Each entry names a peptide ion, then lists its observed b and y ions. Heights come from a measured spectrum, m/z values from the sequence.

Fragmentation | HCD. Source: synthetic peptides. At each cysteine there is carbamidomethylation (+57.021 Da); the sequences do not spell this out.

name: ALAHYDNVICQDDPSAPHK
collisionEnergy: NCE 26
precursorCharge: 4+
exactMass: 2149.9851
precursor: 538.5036
mz: [147.113, 185.128, 284.172, 318.677, 376.190, 381.224, 385.501, 393.182, 423.196, 433.704, 442.717, 452.262, 497.733, 499.259, 539.294, 556.288, 577.748, 634.290, 636.346, 656.295, 671.315, 683.825, 751.373, 785.358, 866.400, 884.426, 994.459, 997.510, 1154.490]
rel_int: [4.0, 3.0, 3.0, 25.0, 3.0, 24.0, 6.0, 8.0, 9.0, 2.0, 8.0, 4.0, 6.0, 2.0, 12.0, 3.0, 100.0, 41.0, 42.0, 4.0, 6.0, 2.0, 8.0, 59.0, 19.0, 71.0, 10.0, 8.0, 2.0]
assignment: ["y1", "b2", "y2", "y6++", "y7++", "y3", "y10+++", "b7++", "y11+++", "y8++", "b8++", "y4", "y9++", "b9++", "y5", "b5", "y10++", "y11++", "y6", "y17+++", "b6", "y12++", "y7", "b7", "y8", "b8", "y9", "b9", "y10"]

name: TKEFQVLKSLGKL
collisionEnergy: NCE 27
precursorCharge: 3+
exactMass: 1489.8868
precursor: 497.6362
mz: [132.102, 230.150, 260.197, 317.218, 317.663, 323.218, 359.193, 367.198, 379.760, 429.295, 430.302, 493.324, 506.261, 517.334, 531.303, 566.858, 587.845, 616.356, 631.379, 634.320, 645.429, 680.403, 695.427, 733.388, 758.513, 846.472, 857.582, 985.640]
rel_int: [16.0, 25.0, 4.0, 6.0, 5.0, 6.0, 9.0, 3.0, 4.0, 2.0, 3.0, 7.0, 2.0, 18.0, 2.0, 19.0, 3.0, 5.0, 100.0, 10.0, 18.0, 20.0, 7.0, 12.0, 12.0, 8.0, 7.0, 2.0]
assignment: ["y1", "b2", "y2", "y3", "b5++", "y6++", "b3", "b6++", "y7++", "y8++", "y4", "y9++", "b4", "y5", "b9++", "y10++", "b10++", "b11++", "y11++", "b5", "y6", "b12++", "y12++", "b6", "y7", "b7", "y8", "y9"]

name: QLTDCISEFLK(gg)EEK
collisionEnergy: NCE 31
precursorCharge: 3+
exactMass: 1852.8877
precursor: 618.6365
mz: [147.113, 242.150, 276.155, 324.172, 380.714, 405.198, 454.248, 458.225, 518.769, 562.285, 618.255, 618.827, 647.336, 698.842, 731.339, 756.356, 760.420, 806.880, 818.371, 863.422, 907.488, 947.414, 1036.531, 1094.482, 1123.563, 1236.647]
rel_int: [17.0, 10.0, 17.0, 6.0, 14.0, 25.0, 24.0, 14.0, 3.0, 19.0, 23.0, 12.0, 100.0, 19.0, 11.0, 14.0, 76.0, 18.0, 3.0, 5.0, 78.0, 8.0, 42.0, 2.0, 91.0, 10.0]
assignment: ["y1", "b2", "y2", "y4++", "y5++", "y3", "y6++", "b4", "y7++", "y8++", "b5", "y9++", "y4", "y10++", "b6", "y11++", "y5", "y12++", "b7", "y13++", "y6", "b8", "y7", "b9", "y8", "y9"]

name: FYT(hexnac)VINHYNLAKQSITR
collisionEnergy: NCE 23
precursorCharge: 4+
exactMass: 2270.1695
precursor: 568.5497
mz: [175.119, 276.167, 302.674, 311.139, 366.722, 389.251, 402.240, 458.782, 476.283, 482.260, 515.804, 519.955, 552.978, 597.336, 604.341, 665.865, 722.886, 732.436, 779.428, 803.473, 828.963]
rel_int: [2.0, 1.0, 2.0, 70.0, 6.0, 2.0, 5.0, 2.0, 11.0, 4.0, 6.0, 7.0, 23.0, 13.0, 19.0, 20.0, 67.0, 12.0, 100.0, 9.0, 49.0]
assignment: ["y1", "y2", "y5++", "b2", "y6++", "y3", "y7++", "y8++", "y4", "y12+++", "y9++", "y13+++", "y14+++", "y10++", "y5", "y11++", "y12++", "y6", "y13++", "y7", "y14++"]

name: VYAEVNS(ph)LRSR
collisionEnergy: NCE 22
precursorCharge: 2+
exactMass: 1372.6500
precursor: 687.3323
mz: [262.151, 263.139, 334.176, 418.252, 456.227, 463.219, 520.748, 531.336, 556.266, 556.760, 562.287, 637.798, 698.335, 812.377, 911.446, 1111.526, 1112.514]
rel_int: [15.0, 21.0, 21.0, 15.0, 14.0, 28.0, 21.0, 35.0, 100.0, 24.0, 13.0, 85.0, 17.0, 33.0, 37.0, 25.0, 24.0]
assignment: ["y2", "b2", "b3", "y3", "y7++", "b4", "y8++", "y4", "y9++", "b9++", "b5", "y10++", "y5", "y6", "y7", "y9", "b9"]

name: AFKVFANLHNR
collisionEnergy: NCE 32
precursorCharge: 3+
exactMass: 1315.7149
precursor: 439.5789
mz: [175.119, 213.614, 219.113, 270.156, 289.162, 327.178, 347.208, 362.696, 426.221, 436.230, 446.276, 485.764, 539.305, 549.812, 593.345, 623.346, 653.348, 724.385, 778.425, 871.453, 970.522]
rel_int: [52.0, 24.0, 23.0, 14.0, 42.0, 16.0, 3.0, 31.0, 100.0, 74.0, 18.0, 40.0, 39.0, 35.0, 6.0, 11.0, 52.0, 72.0, 4.0, 65.0, 22.0]
assignment: ["y1", "y3++", "b2", "y4++", "y2", "y5++", "b3", "y6++", "y3", "y7++", "b4", "y8++", "y4", "y9++", "b5", "y10++", "y5", "y6", "b7", "y7", "y8"]

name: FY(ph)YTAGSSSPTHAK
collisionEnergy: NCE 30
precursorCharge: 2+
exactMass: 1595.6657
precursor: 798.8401
mz: [147.113, 218.150, 355.209, 391.105, 553.309, 554.169, 640.341, 655.216, 725.306, 727.373, 814.405, 871.427, 942.464, 1043.512, 1206.575]
rel_int: [4.0, 5.0, 6.0, 100.0, 29.0, 40.0, 16.0, 18.0, 8.0, 15.0, 23.0, 84.0, 65.0, 53.0, 56.0]
assignment: ["y1", "y2", "y3", "b2", "y5", "b3", "y6", "b4", "y13++", "y7", "y8", "y9", "y10", "y11", "y12"]

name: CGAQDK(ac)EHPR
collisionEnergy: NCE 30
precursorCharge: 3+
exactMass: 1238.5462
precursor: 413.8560
mz: [175.119, 205.119, 218.059, 272.172, 289.096, 354.693, 409.231, 412.206, 476.236, 511.754, 538.273, 540.265, 708.379, 823.406]
rel_int: [24.0, 3.0, 19.0, 100.0, 18.0, 20.0, 46.0, 34.0, 16.0, 20.0, 32.0, 23.0, 12.0, 28.0]
assignment: ["y1", "y3++", "b2", "y2", "b3", "y5++", "y3", "y6++", "y7++", "y8++", "y4", "y9++", "y5", "y6"]

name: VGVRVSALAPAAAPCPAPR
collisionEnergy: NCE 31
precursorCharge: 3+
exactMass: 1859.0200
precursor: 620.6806
mz: [272.172, 300.650, 349.176, 384.695, 391.748, 427.266, 440.262, 475.793, 504.258, 511.311, 546.830, 600.292, 669.404, 697.345, 768.382, 782.488, 839.419, 853.525, 910.456, 1007.509, 1021.615, 1092.652, 1163.690]
rel_int: [3.0, 2.0, 20.0, 3.0, 2.0, 7.0, 22.0, 15.0, 14.0, 11.0, 3.0, 5.0, 10.0, 100.0, 20.0, 22.0, 23.0, 76.0, 11.0, 16.0, 3.0, 3.0, 6.0]
assignment: ["y2", "y5++", "y6++", "y7++", "b8++", "b9++", "y4", "b10++", "y10++", "b11++", "b12++", "y5", "b7", "y6", "y7", "b8", "y8", "b9", "y9", "y10", "b11", "b12", "b13"]